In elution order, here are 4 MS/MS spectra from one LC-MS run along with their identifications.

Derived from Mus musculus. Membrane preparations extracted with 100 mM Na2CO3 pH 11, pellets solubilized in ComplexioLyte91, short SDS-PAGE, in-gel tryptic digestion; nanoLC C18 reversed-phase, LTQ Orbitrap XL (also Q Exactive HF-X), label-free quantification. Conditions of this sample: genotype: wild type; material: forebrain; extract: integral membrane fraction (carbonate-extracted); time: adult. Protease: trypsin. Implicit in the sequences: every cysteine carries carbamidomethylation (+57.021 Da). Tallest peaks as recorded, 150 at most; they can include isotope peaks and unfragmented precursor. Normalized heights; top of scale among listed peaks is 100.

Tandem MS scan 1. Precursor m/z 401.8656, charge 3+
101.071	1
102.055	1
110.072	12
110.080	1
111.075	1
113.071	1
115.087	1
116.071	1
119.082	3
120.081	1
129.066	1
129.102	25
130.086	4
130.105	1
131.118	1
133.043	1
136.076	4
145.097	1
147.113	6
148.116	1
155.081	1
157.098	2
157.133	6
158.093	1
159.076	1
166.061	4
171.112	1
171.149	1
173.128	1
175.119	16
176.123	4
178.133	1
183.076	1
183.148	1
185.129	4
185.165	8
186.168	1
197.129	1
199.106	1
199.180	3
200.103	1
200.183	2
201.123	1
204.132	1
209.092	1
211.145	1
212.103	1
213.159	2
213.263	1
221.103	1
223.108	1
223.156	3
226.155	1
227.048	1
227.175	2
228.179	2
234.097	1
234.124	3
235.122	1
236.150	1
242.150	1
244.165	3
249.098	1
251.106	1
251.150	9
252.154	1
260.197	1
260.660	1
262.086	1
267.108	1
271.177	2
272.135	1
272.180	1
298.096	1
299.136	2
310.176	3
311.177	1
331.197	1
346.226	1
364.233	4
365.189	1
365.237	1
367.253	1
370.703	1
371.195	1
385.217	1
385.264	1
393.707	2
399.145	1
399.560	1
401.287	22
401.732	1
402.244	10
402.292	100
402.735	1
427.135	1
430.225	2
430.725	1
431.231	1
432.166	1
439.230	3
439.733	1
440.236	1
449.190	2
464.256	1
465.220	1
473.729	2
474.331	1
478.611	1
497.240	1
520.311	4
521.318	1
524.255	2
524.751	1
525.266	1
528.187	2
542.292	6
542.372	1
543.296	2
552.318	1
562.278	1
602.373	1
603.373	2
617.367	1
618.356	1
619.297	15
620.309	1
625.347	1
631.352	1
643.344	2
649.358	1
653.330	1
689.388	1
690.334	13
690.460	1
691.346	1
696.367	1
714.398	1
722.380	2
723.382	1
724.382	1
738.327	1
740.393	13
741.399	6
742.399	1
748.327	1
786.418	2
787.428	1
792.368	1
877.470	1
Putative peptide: GVTCHEPLYK (firm)
Mods: only the fixed ones
Theoretical neutral mass: 1202.5754 Da
Explained intensity: 19%
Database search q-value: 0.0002
Peak labels:
129.102,a2+
110.072,immonium H
147.113,y1+
130.086,y1-NH3+
520.311,y4+
136.076,immonium Y
310.176,y2+
528.187,int(TCHE)
157.098,b2+
393.707,y6++
786.418,y6+
473.729,y7++
524.255,y8++
102.055,immonium E
130.105,a2+ iso1
399.145,int(TCH)
521.318,y4+ iso1
649.358,y5+
311.177,y2+ iso1
631.352,y5-H2O+
260.660,y4++
133.043,immonium C(cam)
111.075,immonium H iso1
787.428,y6+ iso1
465.220,y7-NH3++
148.116,y1+ iso1
Likely co-fragmented peptide: IAGLCNR (2+, m/z 402.21): y1+ 175.119, b2+ 185.129, b3+ 242.150, y3+ 449.190, y4+ 562.278, y5+ 619.297, y6+ 690.334

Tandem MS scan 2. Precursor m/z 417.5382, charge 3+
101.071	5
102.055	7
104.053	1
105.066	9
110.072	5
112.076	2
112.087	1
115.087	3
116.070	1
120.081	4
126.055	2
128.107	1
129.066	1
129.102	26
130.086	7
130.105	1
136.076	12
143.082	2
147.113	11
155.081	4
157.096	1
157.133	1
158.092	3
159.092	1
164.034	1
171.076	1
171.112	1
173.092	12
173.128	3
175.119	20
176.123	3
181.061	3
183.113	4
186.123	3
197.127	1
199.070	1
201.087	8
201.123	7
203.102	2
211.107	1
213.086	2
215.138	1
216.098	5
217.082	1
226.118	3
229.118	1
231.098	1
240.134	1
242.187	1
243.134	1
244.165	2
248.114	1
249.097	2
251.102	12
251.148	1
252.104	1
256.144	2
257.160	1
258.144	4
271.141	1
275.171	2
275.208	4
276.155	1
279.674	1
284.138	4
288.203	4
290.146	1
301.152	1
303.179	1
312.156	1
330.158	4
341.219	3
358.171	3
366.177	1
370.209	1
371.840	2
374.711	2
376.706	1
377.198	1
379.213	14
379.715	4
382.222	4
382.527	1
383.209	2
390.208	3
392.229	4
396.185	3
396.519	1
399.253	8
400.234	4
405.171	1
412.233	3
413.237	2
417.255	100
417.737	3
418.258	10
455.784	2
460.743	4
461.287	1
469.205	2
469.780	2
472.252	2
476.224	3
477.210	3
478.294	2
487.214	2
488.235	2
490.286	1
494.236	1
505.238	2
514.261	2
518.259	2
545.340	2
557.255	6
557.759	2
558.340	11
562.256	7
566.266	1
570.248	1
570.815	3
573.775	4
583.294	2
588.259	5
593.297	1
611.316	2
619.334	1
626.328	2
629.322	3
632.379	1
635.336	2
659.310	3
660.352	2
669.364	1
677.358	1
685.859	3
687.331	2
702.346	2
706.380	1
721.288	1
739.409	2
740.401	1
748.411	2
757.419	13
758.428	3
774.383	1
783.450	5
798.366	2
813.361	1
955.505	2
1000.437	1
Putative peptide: SQDYPDRLEK (firm)
Mods: none
Theoretical neutral mass: 1249.5939 Da
Explained intensity: 23%
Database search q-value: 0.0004
Peak labels:
129.102,y1-H2O+
379.213,y6++
757.419,y6+
136.076,immonium Y
147.113,y1+
102.055,immonium E
130.086,y1-NH3+
101.071,immonium Q
216.098,b2+
258.144,y2-H2O+
460.743,y7++
379.715,y6++ iso1
573.775,y9-NH3++
758.428,y6+ iso1
545.340,y4+
488.235,b8++
611.316,int(PDRLE)
518.259,y8++
739.409,y6-H2O+
514.261,int(DRLE)
370.209,y6-H2O++
199.070,b2-NH3+
276.155,y2+
112.087,immonium R-NH3
130.105,y1-H2O+ iso1
Likely co-fragmented peptide: QHLDVPGDSQR (3+, m/z 417.87): y1+ 175.119, y2+ 303.179, y3+ 390.208, b4+ 494.236, y4+ 505.238, y5+ 562.256, y6+ 659.310

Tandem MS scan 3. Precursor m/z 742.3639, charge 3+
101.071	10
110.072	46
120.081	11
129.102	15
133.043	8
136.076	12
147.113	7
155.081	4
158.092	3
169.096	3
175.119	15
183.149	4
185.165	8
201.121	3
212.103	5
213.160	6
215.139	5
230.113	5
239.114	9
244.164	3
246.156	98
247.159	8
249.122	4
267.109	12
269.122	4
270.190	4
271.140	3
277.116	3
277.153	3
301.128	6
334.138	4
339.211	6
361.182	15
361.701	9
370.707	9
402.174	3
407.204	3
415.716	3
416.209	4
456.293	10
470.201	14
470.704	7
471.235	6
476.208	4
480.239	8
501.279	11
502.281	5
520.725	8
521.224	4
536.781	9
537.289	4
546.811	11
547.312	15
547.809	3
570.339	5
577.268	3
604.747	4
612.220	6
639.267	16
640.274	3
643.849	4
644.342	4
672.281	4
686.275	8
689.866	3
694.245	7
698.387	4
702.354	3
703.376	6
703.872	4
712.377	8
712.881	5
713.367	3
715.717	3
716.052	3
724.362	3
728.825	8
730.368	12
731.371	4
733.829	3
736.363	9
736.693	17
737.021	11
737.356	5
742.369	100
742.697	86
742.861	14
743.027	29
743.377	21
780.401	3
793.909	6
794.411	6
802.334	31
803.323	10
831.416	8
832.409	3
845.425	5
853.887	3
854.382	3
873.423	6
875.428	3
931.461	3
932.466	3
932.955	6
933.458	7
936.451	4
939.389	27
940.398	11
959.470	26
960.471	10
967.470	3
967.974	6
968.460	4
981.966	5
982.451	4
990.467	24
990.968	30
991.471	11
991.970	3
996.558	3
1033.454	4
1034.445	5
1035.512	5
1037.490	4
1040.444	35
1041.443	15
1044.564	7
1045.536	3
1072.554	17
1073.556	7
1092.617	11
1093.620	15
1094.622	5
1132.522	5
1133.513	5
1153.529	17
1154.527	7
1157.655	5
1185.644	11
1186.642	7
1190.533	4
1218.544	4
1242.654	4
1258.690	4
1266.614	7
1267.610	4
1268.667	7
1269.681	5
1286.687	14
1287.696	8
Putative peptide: RSVIGGCTQLLTHYYDDAR (firm)
Mods: only the fixed ones
Theoretical neutral mass: 2224.0695 Da
Explained intensity: 57%
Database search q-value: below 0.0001
Peak labels:
246.156,y2+
110.072,immonium H
1040.444,y8+
802.334,y6+
990.968,b17++ iso1
939.389,y7+
959.470,b9+
990.467,b17++
736.693,precursor-NH3+++
1072.554,b10+
1153.529,y9+
639.267,y5+
175.119,y1+
1041.443,y8+ iso1
361.182,y3+
470.201,y7++
1286.687,b12+
730.368,b7+
136.076,immonium Y
991.471,b17++ iso2
940.398,y7+ iso1
1185.644,b11+
737.021,precursor-NH3+++ iso1
960.471,b9+ iso1
456.293,b4+
101.071,immonium Q
239.114,int(TH)
536.781,b10++
736.363,precursor-H2O+++
712.377,b13++
185.165,int(VI-CO)
520.725,y8++
133.043,immonium C(cam)
1287.696,b12+ iso1
831.416,b8+
480.239,b9++
247.159,y2+ iso1
1186.642,b11+ iso1
1073.556,b10+ iso1
1154.527,y9+ iso1
1044.564,a10+
470.704,y7++ iso1
1268.667,b12-H2O+
933.458,b16++ iso1
1266.614,y10+
932.955,b16++
213.160,int(VI)
703.376,b13-H2O++
793.909,b14++
471.235,b9-H2O++
794.411,b14++ iso1
301.128,int(HY)
981.966,b17-NH3++
570.339,b6+
212.103,int(TQ-H2O)
712.881,b13++ iso1
215.139,int(LT)
737.356,precursor-NH3+++ iso2
230.113,int(TQ)
1267.610,y10+ iso1
643.849,b12++
731.371,b7+ iso1
476.208,y4+
703.872,b13-H2O++ iso1
1258.690,a12+
416.209,b8++
521.224,y8++ iso1
158.092,y1-NH3+
875.428,b15++
991.970,b17++ iso3
402.174,int(THY)
640.274,y5+ iso1
407.204,b8-H2O++
577.268,y9++

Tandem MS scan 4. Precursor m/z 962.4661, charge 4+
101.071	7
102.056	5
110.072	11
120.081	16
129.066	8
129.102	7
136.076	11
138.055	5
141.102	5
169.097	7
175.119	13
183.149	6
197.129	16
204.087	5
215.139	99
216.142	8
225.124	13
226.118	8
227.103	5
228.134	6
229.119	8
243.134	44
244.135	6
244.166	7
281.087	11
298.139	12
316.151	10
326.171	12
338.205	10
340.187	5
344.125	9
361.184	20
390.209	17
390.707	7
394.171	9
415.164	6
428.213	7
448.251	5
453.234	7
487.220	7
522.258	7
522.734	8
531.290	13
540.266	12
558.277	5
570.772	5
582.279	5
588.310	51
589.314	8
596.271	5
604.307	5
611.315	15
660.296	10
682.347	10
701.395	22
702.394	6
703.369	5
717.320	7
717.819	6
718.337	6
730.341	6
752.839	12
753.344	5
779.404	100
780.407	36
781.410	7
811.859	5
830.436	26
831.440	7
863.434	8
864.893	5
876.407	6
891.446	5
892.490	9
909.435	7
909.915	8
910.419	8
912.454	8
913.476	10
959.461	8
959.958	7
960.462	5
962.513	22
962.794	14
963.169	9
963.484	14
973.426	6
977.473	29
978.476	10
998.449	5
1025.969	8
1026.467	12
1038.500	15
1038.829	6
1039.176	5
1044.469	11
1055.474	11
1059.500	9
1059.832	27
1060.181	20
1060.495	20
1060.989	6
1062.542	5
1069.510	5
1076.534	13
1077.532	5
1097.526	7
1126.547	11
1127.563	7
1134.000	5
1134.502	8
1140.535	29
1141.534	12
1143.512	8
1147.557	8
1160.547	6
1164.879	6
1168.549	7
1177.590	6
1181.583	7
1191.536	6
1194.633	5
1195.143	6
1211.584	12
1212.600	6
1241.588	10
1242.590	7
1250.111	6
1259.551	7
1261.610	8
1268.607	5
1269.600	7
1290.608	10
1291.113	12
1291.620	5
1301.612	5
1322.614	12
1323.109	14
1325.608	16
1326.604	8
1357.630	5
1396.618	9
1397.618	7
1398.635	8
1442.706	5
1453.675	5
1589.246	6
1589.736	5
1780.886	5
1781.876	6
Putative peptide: ELLDSLPMDAYTHGCILHPELTVDSM[+15.9949]IPAYATTR (good)
Mods: oxidation on M26
Theoretical neutral mass: 3845.8314 Da
Explained intensity: 36%
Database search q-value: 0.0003
Peak labels:
779.404,y7+
215.139,a2+
243.134,b2+
780.407,y7+ iso1
1059.832,y28+++ iso1
390.209,y7++
611.315,y5+
225.124,b2-H2O+
175.119,y1+
298.139,int(LDS-H2O)
540.266,b5-H2O+
110.072,immonium H
136.076,immonium Y
1126.547,y10+
682.347,y6+
316.151,int(LDS)
1241.588,y11+
338.205,b3-H2O+
892.490,y8+
1059.500,y28+++
344.125,int(PMD)
216.142,a2+ iso1
959.461,y17++
453.234,b4-H2O+
1242.590,y11+ iso1
781.410,y7+ iso2
959.958,y17++ iso1
1177.590,y11-CH4SO+
1781.876,y16+ iso1
415.164,int(PMDA)
244.135,b2+ iso1
558.277,b5+
448.251,y4+
340.187,int(PEL)
960.462,y17++ iso2
102.056,a1+
1780.886,y16+